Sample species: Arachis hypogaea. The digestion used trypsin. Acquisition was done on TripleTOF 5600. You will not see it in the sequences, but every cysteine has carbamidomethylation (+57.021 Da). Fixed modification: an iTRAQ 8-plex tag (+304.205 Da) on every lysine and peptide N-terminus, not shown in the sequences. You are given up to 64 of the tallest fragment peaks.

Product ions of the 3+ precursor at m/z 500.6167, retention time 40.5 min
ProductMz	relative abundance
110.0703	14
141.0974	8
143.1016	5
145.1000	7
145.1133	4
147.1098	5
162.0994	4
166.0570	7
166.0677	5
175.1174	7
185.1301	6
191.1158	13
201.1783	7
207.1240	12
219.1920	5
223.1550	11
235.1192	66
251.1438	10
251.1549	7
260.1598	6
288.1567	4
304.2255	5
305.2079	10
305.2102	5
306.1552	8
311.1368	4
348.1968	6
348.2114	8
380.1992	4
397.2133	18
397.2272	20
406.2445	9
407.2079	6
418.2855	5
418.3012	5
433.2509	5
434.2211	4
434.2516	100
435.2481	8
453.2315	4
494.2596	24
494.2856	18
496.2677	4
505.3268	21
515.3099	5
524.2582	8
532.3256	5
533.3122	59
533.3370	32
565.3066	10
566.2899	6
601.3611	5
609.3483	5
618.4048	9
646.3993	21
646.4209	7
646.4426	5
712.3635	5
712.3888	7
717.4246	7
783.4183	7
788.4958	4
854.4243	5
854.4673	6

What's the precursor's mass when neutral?
A neutral mass of 1498.828 Da follows from (m/z − 1.00728) × 3.

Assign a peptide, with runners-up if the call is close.
- EVLAAFAPHLQ | 99%

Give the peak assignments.
110.07  immonium H
185.13  internal LA
207.12  internal PH-28
223.16  internal HL-28
235.12  internal PH
251.14  internal HL
260.16  y2
305.21  cleaved tag
306.16  internal APH
348.20  internal PHL
380.20  y3-17
397.21  y3
406.24  a1
434.25  b1
435.25  b1 M+1
494.26  y4
505.33  a2
515.31  b2-18
533.31  b2
565.31  y5
618.40  a3
646.40  b3
712.39  y6
717.42  b4
783.42  y7
788.50  b5
854.47  y8

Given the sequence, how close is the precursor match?
The calculated m/z equals 500.6223; accordingly, the error equals -11.2 ppm.

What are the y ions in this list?
y2, y3, y4, y5, y6, y7 and y8.

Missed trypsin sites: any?
No site was missed.